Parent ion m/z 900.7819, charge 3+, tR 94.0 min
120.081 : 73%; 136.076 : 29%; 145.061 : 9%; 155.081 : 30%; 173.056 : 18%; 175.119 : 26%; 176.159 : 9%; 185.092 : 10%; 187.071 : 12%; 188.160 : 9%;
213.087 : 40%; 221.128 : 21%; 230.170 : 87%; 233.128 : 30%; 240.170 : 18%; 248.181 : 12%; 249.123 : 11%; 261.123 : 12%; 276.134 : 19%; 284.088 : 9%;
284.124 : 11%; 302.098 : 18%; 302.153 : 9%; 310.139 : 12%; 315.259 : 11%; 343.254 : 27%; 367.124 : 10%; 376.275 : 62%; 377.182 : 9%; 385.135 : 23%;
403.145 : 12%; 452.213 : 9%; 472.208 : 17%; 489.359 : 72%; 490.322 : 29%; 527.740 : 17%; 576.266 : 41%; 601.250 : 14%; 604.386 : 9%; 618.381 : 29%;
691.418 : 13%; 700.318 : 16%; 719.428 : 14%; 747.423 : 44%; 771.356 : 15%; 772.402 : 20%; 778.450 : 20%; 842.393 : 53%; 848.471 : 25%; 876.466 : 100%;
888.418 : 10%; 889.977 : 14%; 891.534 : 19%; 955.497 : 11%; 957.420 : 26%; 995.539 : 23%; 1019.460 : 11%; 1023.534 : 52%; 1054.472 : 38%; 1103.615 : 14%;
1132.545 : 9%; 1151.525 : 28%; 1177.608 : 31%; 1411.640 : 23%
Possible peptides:
1) DGETFQLMGLYGREPDLSSDIK[TMT6plex] - near certain, 99%
Modified residues: a TMT 6/10/11-plex tag on K22 | Formula: C115[13C]4H187N28[15N]O40S | Matched intensity: 34% | Observed mass: 2699.324 Da | Residues whose order the peaks leave open: D1-G2, F5-L7, G9-E14, P15-D16
Ion assignments: Imm-F (120.081), Imm-Y (136.076), a2 (145.061), b2 (173.056), cleaved tag (230.170), b3-H2O (284.088), b3 (302.098), int LMG (302.153), y1 (376.275), int TFQ (377.182), b4-H2O (385.135), b4 (403.145), y2 (489.359), y3 (604.386), y4 (691.418), y5 (778.450), y14(2+) (889.977), y6 (891.534), y15(2+) (955.497), y8 (1103.615)

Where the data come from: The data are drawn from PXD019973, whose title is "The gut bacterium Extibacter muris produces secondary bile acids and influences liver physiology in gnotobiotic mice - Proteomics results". Taxonomy: Mus musculus. Recorded for this sample: material: liver. The proteins were cleaved with trypsin. The mass spectrometer used for acquisition was Q Exactive HF.